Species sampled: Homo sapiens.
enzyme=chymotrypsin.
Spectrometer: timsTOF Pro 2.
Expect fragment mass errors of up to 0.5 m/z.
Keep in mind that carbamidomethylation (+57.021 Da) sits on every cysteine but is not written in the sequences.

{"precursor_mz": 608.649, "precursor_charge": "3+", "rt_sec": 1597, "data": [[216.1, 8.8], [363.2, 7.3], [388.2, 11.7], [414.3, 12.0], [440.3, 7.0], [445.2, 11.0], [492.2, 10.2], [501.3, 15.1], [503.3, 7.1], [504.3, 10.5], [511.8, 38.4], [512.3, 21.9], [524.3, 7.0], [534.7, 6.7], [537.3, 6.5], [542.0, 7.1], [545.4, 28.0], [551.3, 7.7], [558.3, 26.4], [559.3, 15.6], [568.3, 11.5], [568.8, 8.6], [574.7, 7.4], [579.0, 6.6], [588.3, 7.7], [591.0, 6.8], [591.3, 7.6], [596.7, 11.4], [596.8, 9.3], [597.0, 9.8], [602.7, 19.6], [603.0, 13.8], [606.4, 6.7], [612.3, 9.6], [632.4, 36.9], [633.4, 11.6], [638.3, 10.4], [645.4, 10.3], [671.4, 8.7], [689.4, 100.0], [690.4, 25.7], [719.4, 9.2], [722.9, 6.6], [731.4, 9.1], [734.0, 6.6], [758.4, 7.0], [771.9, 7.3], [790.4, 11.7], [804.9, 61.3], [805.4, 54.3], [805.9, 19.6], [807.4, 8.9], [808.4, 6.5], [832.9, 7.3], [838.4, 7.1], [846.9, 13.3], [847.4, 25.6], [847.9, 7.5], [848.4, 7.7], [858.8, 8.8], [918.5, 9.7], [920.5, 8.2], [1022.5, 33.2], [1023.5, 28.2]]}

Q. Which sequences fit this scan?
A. SQFEKVSTDLGSGDKIL - high, 99%

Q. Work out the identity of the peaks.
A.
216.1,b2
363.2,b3
445.2,b8-H2O++ or y13+++
492.2,b4
511.8,b9++
545.4,y5
568.3,b10++
596.7,b11++
632.4,y6
633.4,y6 isotope
671.4,y7-H2O
689.4,y7
690.4,y7 isotope
719.4,b6
731.4,y14++
790.4,b15++
804.9,y15++
846.9,b16++
1022.5,b9

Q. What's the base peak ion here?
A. mz=689.4; ion=y7; description=the last 7 residues (GSGDKIL), charge 1+

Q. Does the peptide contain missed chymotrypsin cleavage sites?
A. The enzyme failed to cut after F3 and L10, giving a count of 2.